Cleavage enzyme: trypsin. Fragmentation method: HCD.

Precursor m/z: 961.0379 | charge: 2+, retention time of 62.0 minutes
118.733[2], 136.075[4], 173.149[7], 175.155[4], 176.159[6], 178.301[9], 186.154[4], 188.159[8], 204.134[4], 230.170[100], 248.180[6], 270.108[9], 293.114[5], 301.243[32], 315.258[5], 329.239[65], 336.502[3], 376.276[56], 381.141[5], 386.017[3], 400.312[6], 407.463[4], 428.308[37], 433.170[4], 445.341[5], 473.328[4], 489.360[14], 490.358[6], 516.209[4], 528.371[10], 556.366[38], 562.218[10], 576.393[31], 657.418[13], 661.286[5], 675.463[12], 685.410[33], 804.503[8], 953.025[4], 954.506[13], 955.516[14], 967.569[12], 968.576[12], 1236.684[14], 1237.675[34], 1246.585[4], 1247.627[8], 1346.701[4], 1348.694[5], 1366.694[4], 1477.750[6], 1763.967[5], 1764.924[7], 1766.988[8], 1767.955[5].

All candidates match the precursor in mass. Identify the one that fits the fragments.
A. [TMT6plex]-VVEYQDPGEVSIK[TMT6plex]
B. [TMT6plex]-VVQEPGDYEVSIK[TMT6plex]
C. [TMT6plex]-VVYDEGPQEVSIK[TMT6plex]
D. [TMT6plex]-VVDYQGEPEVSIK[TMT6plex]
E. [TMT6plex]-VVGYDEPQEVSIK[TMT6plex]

B, [TMT6plex]-VVQEPGDYEVSIK[TMT6plex].

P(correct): 0.99
Fragment matches:
136.075  immonium Y
230.170  intact tag
270.108  internal-PGD
293.114  internal-YE
301.243  a1
329.239  b1
376.276  y1
400.312  a2
428.308  b2
433.170  internal-PGDY
489.360  y2
528.371  a3
556.366  b3
562.218  internal-PGDYE
576.393  y3
657.418  a4
661.286  internal-PGDYEV
675.463  y4
685.410  b4
804.503  y5
954.506  b7
955.516  b7 13C
967.569  y6
968.576  y6 13C
1348.694  y10-NH3